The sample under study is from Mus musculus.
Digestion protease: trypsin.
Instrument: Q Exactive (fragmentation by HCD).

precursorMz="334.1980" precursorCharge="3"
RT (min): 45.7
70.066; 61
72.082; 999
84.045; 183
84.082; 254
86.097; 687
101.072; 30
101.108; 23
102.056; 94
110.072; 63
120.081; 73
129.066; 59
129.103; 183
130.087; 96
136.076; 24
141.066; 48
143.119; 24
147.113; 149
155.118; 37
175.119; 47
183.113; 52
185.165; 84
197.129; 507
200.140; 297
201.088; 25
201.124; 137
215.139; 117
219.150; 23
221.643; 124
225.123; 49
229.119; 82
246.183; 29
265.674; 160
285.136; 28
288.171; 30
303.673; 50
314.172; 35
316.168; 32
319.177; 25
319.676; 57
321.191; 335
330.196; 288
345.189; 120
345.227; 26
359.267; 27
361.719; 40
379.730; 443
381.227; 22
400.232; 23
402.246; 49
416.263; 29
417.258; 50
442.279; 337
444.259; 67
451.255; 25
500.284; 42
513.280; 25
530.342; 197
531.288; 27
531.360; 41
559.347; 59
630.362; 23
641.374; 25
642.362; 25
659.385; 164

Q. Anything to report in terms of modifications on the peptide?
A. The answer is no.

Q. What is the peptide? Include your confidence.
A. ELVELRNK - firm

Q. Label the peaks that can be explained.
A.
| m/z | ion |
|---|---|
| 72.08 | immonium V |
| 86.10 | immonium L/I |
| 379.73 | y6²⁺ |
| 321.19 | y5-H2O²⁺ |
| 330.20 | y5²⁺ |
| 84.08 | immonium K-NH3 |
| 530.34 | y4 |
| 84.05 | immonium E-H2O |
| 129.10 | y1-H2O |
| 659.39 | y5 |
| 265.67 | y4²⁺ |
| 147.11 | y1 |
| 201.12 | internal VE-CO |
| 215.14 | a2 |
| 130.09 | y1-NH3 |
| 102.06 | a1 |
| 229.12 | internal VE |
| 417.26 | y3 |
| 225.12 | b2-H2O |
| 642.36 | y5-NH3 |
| 641.37 | y5-H2O |
| 513.28 | internal ELRN |
| 101.11 | immonium K |
| 400.23 | y3-NH3 |

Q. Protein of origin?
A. TFG protein (Tfg, Q9Z1A1), residues 108 to 115.

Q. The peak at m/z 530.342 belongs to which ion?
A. m/z 530.342, ion y4, the last 4 residues (LRNK), charge 1+.

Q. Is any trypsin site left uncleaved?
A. The missed-cleavage count is 1, with no cut after R6.